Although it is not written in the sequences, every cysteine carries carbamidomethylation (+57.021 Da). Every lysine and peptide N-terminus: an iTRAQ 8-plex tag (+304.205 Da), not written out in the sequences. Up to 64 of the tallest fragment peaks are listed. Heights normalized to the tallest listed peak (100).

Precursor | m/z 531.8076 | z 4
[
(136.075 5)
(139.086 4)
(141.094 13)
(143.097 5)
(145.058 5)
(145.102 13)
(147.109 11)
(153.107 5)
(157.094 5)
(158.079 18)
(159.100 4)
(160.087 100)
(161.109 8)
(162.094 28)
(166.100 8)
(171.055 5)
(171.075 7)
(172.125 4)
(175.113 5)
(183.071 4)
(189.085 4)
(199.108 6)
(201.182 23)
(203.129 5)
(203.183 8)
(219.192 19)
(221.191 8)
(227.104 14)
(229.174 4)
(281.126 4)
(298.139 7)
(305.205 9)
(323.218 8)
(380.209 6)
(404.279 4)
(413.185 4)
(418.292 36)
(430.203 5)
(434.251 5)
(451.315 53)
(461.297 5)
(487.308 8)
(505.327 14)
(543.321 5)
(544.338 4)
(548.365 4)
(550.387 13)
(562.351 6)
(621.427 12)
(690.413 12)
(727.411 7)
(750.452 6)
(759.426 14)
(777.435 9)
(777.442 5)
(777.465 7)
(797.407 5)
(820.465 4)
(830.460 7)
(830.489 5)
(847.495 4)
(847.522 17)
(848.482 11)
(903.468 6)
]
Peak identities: y1 +K (451.315); y2 +V (550.387); y3 +A (621.427); y4 +E (750.452); y5 +P (847.522); b1 +L (418.292); b2 +S (505.327); b3 +G (562.351); b4 +Q (690.413); b5 +S (777.442); b6 +A (848.482); y5-NH3 (830.489); b3-H2O (544.338); b5-H2O (759.426); b6-H2O (830.460); internal PEA (298.139)
Peptide: LSGQSAISTQPEAVK
Confidence: confident, 99%
Modifications: only the fixed ones
Calculated mass: 2123.2048 Da
Precursor mass error: -1.6 ppm
Explained intensity: 33%
Cleavages seen: 11 of 14
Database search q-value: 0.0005
Protein match: Microtubule-actin cross-linking factor 1, isoforms 1/2/3/4 (Macf1, Q9QXZ0)
Residues: 4670-4684
Measured neutral mass: 2123.201 Da
Residues whose order the peaks leave open: I7-Q10

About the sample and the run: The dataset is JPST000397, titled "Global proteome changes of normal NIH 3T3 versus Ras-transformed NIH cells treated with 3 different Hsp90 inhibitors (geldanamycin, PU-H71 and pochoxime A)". Sample species: Mus musculus. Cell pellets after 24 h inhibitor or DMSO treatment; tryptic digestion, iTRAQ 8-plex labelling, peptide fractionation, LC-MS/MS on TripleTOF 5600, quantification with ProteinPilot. Sample details: material: cultured fibroblast cells; time: 24 h treatment; medium: DMEM with 10% fetal bovine serum; mixed in run: normal NIH-3T3 and Ras-transformed NIH-3T3 cells treated with vehicle (DMSO), geldanamycin, PU-H71 or pochoxime A. Protease used: trypsin. The experiment used TripleTOF 5600 as its mass spectrometer.